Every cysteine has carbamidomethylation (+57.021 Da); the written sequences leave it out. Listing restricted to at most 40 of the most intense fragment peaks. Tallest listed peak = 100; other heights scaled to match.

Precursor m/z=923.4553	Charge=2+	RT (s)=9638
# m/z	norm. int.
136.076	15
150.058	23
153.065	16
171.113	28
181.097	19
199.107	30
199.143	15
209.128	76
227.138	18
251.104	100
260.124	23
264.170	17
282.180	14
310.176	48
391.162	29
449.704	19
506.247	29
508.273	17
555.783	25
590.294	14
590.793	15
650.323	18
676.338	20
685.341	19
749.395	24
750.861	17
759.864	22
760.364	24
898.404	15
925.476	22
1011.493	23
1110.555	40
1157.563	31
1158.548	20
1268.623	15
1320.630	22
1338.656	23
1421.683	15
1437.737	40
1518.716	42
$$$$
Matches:
1. (ac)-LATPTYGDLNHLVSATM	99%
Modifications: acetylation on the N-terminus
Chemical formula: C81H128N20O27S
Calculated mass: 1844.8979 Da
Explained intensity: 65%
Bond coverage: 9 of 16
Organism: Homo sapiens
Order taken from the database: L1-A2, G7-L12, S14-A15
Assigned peaks:
* 136.076 = imm(Y)
* 150.058 = y(1)
* 171.113 = int(TP-CO)
* 181.097 = int(TP-H2O)
* 199.107 = int(TP)
* 199.143 = a(2)
* 209.128 = b(2)-H2O
* 227.138 = b(2)
* 251.104 = y(2)
* 260.124 = int(SAT)
* 310.176 = b(3)-H2O
* 391.162 = y(4)-H2O
* 508.273 = b(5)-H2O
* 750.861 = y(14)-H2O^2
* 759.864 = y(14)^2
* 760.364 = y(14)^2 13C
* 1157.563 = y(11)
* 1320.630 = y(12)
* 1338.656 = b(12)
* 1421.683 = y(13)
* 1437.737 = b(13)
* 1518.716 = y(14)

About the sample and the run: Sample source (organism): Homo sapiens. The fragmentation method was HCD.